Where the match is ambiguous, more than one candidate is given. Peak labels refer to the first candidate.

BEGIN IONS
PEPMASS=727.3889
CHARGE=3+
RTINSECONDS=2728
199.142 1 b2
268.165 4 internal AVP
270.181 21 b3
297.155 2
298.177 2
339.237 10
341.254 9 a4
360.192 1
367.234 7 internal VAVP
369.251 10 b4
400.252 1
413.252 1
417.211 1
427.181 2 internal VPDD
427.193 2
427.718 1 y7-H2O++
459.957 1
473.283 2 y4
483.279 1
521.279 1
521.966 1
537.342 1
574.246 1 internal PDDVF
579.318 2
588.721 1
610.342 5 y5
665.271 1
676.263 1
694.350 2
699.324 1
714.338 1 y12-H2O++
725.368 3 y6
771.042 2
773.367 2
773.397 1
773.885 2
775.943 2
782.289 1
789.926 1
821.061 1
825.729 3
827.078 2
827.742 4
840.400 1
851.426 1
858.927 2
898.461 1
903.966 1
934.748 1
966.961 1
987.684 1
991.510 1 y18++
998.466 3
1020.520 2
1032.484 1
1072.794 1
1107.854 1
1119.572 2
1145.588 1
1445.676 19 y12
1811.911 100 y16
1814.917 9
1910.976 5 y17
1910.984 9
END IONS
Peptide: VVAVPGLVPDDVFFDHLANR
Assignment confidence: 0.90
Modifications: none
Elemental formula: C101H154N26O28
Precursor error: +1.0 ppm
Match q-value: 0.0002
From protein: Phenylalanine-4-hydroxylase (phhA, Q9A7V7)
Location: 86-105
Observed mass: 2179.145 Da
Peptide ends: one end was not made by the enzyme
Stretches of unproven order: P5-V8, P9-F14, L17-R20

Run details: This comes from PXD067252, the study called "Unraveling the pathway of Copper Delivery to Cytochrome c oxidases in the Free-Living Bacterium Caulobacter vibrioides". Sample origin: Caulobacter vibrioides NA1000. Sample conditions: strain: NA1000; material: whole cells. Peptides were produced with trypsin as the protease. Instrument = timsTOF Pro.